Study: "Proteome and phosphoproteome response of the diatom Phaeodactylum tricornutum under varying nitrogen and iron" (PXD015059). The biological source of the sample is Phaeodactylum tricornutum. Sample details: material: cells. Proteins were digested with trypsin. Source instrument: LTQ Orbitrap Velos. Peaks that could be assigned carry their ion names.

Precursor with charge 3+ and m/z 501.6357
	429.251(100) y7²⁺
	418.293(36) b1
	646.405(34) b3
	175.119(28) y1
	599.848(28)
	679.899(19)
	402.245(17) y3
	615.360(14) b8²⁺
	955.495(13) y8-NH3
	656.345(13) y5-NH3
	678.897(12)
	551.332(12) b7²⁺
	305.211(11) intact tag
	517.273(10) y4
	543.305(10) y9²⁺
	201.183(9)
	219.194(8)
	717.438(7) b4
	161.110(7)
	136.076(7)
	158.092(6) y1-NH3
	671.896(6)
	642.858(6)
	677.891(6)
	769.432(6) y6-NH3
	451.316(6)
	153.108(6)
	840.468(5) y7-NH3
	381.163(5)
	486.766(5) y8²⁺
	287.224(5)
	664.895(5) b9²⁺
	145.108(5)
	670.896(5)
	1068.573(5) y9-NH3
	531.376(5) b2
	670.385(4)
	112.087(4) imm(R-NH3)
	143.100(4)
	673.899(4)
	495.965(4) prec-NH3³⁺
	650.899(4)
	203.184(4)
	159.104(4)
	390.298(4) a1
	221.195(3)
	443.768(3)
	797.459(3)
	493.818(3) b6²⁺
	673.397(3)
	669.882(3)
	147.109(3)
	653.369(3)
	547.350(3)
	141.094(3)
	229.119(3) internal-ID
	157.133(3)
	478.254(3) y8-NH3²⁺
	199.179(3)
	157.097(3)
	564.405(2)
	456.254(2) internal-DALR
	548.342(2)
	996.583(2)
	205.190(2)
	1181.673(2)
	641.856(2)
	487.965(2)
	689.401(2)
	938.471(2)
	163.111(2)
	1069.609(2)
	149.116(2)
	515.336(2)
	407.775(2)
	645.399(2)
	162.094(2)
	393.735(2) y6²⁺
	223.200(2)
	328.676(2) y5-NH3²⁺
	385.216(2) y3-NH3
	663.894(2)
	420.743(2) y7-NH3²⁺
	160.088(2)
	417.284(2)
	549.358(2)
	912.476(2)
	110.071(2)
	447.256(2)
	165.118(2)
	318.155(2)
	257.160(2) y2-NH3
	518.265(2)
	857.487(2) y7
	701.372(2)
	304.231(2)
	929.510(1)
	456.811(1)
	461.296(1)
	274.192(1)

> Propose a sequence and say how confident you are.
(itraq8)-IIDALRDQVR (high)

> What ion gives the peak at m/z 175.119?
That's y1 at m/z 175.119, in other words the last residue (R), charge 1+.